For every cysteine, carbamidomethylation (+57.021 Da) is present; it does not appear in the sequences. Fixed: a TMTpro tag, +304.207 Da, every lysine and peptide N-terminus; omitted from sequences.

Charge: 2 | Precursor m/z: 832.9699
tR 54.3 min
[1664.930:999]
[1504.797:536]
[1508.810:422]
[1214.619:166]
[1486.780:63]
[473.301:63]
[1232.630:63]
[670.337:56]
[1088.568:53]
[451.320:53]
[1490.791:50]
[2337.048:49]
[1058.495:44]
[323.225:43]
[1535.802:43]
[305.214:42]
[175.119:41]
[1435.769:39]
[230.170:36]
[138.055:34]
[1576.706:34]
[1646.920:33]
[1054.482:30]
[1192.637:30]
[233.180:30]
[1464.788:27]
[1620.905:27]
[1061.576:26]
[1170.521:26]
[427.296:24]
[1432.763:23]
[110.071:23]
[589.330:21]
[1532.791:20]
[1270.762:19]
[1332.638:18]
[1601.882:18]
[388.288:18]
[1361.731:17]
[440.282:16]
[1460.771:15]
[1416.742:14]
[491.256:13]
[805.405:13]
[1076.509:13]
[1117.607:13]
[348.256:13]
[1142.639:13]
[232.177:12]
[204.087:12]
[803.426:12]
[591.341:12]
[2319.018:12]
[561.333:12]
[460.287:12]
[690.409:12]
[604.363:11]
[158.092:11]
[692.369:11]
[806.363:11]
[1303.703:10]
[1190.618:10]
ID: GLESTTLADK, carrying a sodium ion in place of a proton (+21.982 Da) at an undetermined site (confidence 0.40)
Fragment assignments:
[1664.930:999] p
[1504.797:536] ?
[1508.810:422] ?
[1214.619:166] b9
[1486.780:63] ?
[473.301:63] ?
[1232.630:63] ?
[670.337:56] ?
[1088.568:53] ?
[451.320:53] y1
[1490.791:50] ?
[2337.048:49] ?
[1058.495:44] ?
[323.225:43] ?
[1535.802:43] ?
[305.214:42] tag ion
[175.119:41] ?
[1435.769:39] ?
[230.170:36] ?
[138.055:34] ?
[1576.706:34] ?
[1646.920:33] ?
[1054.482:30] ?
[1192.637:30] ?
[233.180:30] ?
[1464.788:27] ?
[1620.905:27] ?
[1061.576:26] y7
[1170.521:26] ?
[427.296:24] ?
[1432.763:23] ?
[110.071:23] ?
[589.330:21] ?
[1532.791:20] ?
[1270.762:19] ?
[1332.638:18] ?
[1601.882:18] ?
[388.288:18] ?
[1361.731:17] ?
[440.282:16] ?
[1460.771:15] ?
[1416.742:14] ?
[491.256:13] ?
[805.405:13] ?
[1076.509:13] ?
[1117.607:13] ?
[348.256:13] ?
[1142.639:13] ?
[232.177:12] ?
[204.087:12] ?
[803.426:12] ?
[591.341:12] ?
[2319.018:12] ?
[561.333:12] ?
[460.287:12] ?
[690.409:12] ?
[604.363:11] b3
[158.092:11] ?
[692.369:11] ?
[806.363:11] ?
[1303.703:10] y9
[1190.618:10] y8

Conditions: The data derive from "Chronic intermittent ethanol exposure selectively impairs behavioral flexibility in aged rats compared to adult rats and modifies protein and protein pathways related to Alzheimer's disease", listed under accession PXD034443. Sample: Rattus norvegicus. Sample details: material: hippocampus; time: aged (70 weeks old at start); tmt mix: ethanol gavage and water gavage rats; fraction: 24. The digest was prepared with trypsin. Instrument used: Q Exactive HF.